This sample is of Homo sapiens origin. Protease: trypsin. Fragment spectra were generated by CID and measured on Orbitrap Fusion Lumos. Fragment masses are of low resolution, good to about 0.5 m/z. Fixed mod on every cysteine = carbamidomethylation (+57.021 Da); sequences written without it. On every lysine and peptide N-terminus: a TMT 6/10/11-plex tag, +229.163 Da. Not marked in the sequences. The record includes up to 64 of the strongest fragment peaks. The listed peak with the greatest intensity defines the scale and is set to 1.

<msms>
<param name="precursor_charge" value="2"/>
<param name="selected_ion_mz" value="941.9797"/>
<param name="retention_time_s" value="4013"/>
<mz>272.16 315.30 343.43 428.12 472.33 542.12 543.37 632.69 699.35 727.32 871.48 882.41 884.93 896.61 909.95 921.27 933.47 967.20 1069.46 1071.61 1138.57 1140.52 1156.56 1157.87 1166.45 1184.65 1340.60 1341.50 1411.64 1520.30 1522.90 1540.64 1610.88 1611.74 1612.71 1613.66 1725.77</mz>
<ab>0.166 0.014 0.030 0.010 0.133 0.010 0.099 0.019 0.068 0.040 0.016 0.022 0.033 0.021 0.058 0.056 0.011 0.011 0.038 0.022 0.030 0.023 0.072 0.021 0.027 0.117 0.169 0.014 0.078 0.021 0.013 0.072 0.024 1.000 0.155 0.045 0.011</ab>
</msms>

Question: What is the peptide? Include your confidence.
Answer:
1. LEAPSPCSLPQSDPR, 99%

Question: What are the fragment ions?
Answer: {"1611.74": "b13", "1340.60": "y12", "272.16": "y2", "1612.71": "b13 isotope", "472.33": "b2", "1184.65": "b9", "543.37": "b3", "1411.64": "y13", "1540.64": "y14", "1156.56": "y10", "699.35": "y6", "727.32": "b5", "343.43": "b1", "1138.57": "y10-18", "882.41": "y8-17", "1071.61": "b8", "1341.50": "y12 isotope", "315.30": "a1"}

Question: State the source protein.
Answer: Transcription factor SOX-15 (SOX15, O60248), residues 184 to 198.

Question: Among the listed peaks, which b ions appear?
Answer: b1, b2, b3, b5, b8, b9 and b13.

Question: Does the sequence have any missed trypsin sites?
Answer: No missed cleavages.

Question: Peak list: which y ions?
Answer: y2, y6, y10, y12, y13 and y14.